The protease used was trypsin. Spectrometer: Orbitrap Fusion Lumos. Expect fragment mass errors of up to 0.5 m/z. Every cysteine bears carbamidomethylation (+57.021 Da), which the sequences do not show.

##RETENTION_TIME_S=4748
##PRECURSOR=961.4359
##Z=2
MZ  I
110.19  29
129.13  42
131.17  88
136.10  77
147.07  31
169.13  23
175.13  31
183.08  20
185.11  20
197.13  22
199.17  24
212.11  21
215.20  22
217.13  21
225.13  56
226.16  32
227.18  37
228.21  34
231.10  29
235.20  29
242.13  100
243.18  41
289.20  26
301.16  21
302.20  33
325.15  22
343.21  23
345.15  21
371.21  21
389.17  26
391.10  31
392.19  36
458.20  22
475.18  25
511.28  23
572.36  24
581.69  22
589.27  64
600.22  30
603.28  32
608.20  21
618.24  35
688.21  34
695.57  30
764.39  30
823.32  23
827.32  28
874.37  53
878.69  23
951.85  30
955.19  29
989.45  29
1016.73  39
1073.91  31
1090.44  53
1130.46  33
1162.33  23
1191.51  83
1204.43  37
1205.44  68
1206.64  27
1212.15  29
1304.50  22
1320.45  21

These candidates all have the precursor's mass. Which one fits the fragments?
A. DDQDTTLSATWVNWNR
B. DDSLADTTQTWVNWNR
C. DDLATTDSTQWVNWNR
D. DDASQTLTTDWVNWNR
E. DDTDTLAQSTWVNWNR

D, that is, DDASQTLTTDWVNWNR. Matched ions (b and y): 7 for A, 9 for B, 7 for C, 14 for D and 7 for E.

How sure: 0.99
Peak labels: 1191.51 [y9]; 589.27 [y4]; 874.37 [y6]; 1090.44 [y8]; 618.24 [b6]; 688.21 [y5]; 302.20 [b3]; 175.13 [y1]; 600.22 [b6-H2O]; 231.10 [b2]; 989.45 [y7]; 389.17 [b4]; 289.20 [y2]; 475.18 [y3]; 1304.50 [y10]; 458.20 [y3-NH3]; 371.21 [b4-H2O]